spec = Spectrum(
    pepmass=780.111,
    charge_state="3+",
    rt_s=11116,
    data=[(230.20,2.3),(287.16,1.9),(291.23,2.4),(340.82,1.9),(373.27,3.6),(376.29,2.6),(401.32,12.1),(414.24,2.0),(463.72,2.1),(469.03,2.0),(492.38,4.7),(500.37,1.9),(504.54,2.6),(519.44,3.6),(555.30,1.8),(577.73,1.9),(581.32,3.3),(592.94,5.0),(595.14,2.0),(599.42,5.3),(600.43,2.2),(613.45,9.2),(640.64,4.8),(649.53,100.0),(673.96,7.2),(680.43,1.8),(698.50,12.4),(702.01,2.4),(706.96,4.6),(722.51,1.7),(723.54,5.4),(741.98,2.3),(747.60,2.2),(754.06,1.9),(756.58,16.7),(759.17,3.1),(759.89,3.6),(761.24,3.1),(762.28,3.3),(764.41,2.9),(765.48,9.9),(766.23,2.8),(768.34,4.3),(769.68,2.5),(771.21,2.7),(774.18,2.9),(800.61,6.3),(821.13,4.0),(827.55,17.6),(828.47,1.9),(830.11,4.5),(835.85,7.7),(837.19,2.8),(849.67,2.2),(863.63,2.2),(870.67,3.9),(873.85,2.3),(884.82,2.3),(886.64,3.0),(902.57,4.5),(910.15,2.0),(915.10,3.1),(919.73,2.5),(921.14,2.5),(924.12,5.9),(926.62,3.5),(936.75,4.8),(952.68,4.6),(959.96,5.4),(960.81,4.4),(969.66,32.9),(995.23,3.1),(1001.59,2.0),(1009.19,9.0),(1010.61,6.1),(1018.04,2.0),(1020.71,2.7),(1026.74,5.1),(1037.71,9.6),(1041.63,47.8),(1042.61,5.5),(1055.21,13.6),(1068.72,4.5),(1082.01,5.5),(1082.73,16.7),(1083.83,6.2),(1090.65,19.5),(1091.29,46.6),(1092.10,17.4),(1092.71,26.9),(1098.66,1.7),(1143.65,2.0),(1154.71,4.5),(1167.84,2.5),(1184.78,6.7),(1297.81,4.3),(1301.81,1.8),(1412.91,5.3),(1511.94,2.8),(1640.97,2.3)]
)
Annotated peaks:
492.38 y4
849.67 y5 +K(tmt)
936.75 y6 +S
1037.71 y7 +T
519.44 y7^2
1184.78 y8 +F
592.94 y8^2
1297.81 y9 +L
649.53 y9^2
1412.91 y10 +D
706.96 y10^2
1511.94 y11 +V
756.58 y11^2
1640.97 y12 +E
821.13 y12^2
870.67 y13^2 +V
921.14 y14^2 +T
969.66 y15^2 +P
1026.74 y16^2 +N
401.32 b2 +(tmt)-GN
599.42 b4 +PT
698.50 b5 +V
827.55 b6 +E
926.62 b7 +V
1041.63 b8 +D
1154.71 b9 +L
1301.81 b10 +F
702.01 b11^2 +T
924.12 b13^2 +SK(tmt)
952.68 b14^2 +G
1009.19 b15^2 +L
1082.73 b16^2 +F
1020.71 y7-NH3
373.27 a2
600.43 b4 M+1
828.47 b6 M+1
1042.61 b8 M+1
Sequence: (tmt)-GNPTVEVDLFTSK(tmt)GLFR
Probability: 99%
Molecular formula: C101[13C]8H174N24[15N]2O30; Theoretical neutral mass: 2337.3098 Da; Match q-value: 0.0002; Protein match: Alpha-enolase (ENO1, P06733); Protein positions: 16-32; Species: Homo sapiens; Residues whose order the peaks leave open: none

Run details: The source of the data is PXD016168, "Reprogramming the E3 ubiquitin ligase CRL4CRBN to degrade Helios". Derived from Homo sapiens. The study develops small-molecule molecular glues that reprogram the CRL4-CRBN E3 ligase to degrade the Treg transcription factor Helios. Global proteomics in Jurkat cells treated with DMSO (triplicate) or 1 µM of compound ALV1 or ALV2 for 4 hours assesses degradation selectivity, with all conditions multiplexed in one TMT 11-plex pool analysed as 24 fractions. Recorded for this sample: run type: fraction series; strain: Jurkat; material: cells; health: T-cell acute lymphoblastic leukemia cell line; time: 4 hours; tmt channels: vehicle (DMSO) x3, ALV1 1 µM, ALV2 1 µM; fraction: 22. Proteins were subjected to digestion with trypsin. Acquisition details: instrument Orbitrap Fusion Lumos, fragmentation CID. The fragment scans are low resolution (about ±0.5 m/z).